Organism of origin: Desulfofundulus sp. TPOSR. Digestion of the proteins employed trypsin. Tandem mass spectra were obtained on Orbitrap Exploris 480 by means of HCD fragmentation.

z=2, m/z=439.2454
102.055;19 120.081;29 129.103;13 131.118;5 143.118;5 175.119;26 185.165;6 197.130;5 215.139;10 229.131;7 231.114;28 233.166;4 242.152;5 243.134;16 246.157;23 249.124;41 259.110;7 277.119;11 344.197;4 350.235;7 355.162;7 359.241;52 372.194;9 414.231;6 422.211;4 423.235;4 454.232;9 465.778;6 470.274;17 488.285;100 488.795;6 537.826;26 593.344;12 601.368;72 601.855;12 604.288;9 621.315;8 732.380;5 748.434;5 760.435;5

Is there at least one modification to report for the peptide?
Modifications to report: none.

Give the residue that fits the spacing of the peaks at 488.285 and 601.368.
The spacing comes out at 113.083. That corresponds to leucine or isoleucine (L/I), residue mass 113.084.

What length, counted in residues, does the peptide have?
Number of residues: 7.

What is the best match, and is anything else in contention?
- EFILEAR: highly likely
- EFIELAR: less likely
These differ by one swap of neighbours.

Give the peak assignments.
488.285: y4
601.368: y5
249.124: a2
120.081: F immonium
175.119: y1
246.157: y2
102.055: a1
470.274: y4-H2O
243.134: LE internal
277.119: b2
215.139: LE-CO internal
372.194: b3-H2O
229.131: y2-NH3
259.110: b2-H2O
748.434: y6

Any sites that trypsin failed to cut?
None were missed.

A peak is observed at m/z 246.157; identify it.
For m/z 246.157, the assignment is y2: the last 2 residues (AR), charge 1+.

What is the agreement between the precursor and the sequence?
Computed m/z 439.2425, giving +6.5 ppm error.